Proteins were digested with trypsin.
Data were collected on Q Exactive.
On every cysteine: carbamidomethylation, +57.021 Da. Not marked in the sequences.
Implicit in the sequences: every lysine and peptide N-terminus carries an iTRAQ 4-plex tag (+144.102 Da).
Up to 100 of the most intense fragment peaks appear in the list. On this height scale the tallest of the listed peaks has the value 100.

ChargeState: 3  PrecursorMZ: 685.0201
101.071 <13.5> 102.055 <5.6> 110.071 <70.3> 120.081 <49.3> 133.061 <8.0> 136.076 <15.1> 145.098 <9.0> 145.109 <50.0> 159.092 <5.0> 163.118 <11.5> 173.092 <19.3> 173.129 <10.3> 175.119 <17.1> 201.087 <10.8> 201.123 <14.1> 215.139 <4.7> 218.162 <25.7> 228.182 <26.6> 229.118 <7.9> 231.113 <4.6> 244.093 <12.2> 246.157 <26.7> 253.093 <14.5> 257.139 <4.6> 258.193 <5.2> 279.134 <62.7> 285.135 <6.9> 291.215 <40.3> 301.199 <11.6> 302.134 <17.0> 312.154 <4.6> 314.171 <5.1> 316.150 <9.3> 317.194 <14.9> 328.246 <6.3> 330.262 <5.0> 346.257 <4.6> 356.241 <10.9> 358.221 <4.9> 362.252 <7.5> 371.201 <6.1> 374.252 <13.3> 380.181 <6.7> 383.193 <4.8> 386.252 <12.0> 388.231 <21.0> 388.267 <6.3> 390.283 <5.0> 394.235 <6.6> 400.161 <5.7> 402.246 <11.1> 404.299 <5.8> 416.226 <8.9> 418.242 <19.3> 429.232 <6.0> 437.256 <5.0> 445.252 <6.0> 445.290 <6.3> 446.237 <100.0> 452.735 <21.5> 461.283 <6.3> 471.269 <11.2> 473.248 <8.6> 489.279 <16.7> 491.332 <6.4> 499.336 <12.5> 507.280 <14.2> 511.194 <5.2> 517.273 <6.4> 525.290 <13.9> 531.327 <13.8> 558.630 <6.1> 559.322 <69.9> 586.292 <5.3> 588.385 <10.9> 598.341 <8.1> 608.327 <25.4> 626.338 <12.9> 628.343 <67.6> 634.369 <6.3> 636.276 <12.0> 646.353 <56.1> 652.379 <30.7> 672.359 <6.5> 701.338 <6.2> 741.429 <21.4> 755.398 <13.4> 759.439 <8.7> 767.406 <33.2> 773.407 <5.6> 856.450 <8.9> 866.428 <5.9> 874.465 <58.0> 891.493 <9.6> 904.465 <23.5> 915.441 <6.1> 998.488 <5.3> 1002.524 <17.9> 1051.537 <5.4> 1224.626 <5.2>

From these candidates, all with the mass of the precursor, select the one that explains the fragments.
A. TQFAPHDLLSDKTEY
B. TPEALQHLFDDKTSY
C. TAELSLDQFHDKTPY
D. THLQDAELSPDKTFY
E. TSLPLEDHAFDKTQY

(C)

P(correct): 0.99
Assignments:
ion	m/z
Imm-Q	101.071
Imm-E	102.055
Imm-H	110.071
Imm-F	120.081
Imm-Y	136.076
cleaved tag	145.109
internal AE-CO	173.092
internal LS-CO	173.129
internal AE	201.087
internal LS	201.123
a1	218.162
internal LD	229.118
internal DQ	244.093
b1	246.157
internal HD	253.093
internal FH-CO	257.139
y2	279.134
internal FH	285.135
internal AEL	314.171
internal SLD	316.150
b2	317.194
internal KT-CO	346.257
internal KT-H2O	356.241
internal KT	374.252
y3	380.181
internal DK	388.231
internal FHD	400.161
a3	418.242
internal LSLD	429.232
b3	446.237
y6++	452.735
internal DKT-H2O	471.269
internal DKT	489.279
internal HDK	525.290
a4	531.327
b4	559.322
internal HDKT	626.338
b5-H2O	628.343
y4-H2O	634.369
b5	646.353
y4	652.379
internal FHDK	672.359
b11++	701.338
b6-H2O	741.429
b6	759.439
y5	767.406
b7-H2O	856.450
b7	874.465
y6	904.465
b8	1002.524
y7	1051.537